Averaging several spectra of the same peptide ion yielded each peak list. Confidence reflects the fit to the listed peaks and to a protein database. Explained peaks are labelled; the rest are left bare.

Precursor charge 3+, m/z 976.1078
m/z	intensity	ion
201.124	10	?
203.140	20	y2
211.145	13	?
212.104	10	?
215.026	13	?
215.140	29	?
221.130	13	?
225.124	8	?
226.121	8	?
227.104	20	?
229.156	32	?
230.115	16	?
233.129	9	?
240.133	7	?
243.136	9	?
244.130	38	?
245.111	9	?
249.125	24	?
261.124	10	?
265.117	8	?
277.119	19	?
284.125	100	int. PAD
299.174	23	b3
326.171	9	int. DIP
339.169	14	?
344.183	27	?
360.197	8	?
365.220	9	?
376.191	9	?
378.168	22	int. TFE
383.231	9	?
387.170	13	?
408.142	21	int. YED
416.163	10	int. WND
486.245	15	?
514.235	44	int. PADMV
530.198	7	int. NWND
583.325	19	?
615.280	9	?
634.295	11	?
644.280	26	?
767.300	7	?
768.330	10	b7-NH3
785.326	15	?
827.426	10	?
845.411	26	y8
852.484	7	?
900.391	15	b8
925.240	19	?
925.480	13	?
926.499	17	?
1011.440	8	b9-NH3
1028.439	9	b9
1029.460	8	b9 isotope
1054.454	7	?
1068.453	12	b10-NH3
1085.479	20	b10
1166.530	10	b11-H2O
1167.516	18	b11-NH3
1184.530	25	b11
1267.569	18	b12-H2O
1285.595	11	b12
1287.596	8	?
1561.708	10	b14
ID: AINWNDADQGVTFEYEDIPADMVELA
ID confidence: highly likely, 90%
Monoisotopic mass: 2925.3015 Da; Bond coverage: 9 of 25; Protein match: Elongation factor G (fusA, P0A6M8); Residues whose order the peaks leave open: A1-N3, W4-D8, F13-E14, Y15-I18, P19-E24, L25-A26

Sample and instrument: The origin of the sample is Escherichia coli. Which fragmentation method? HCD.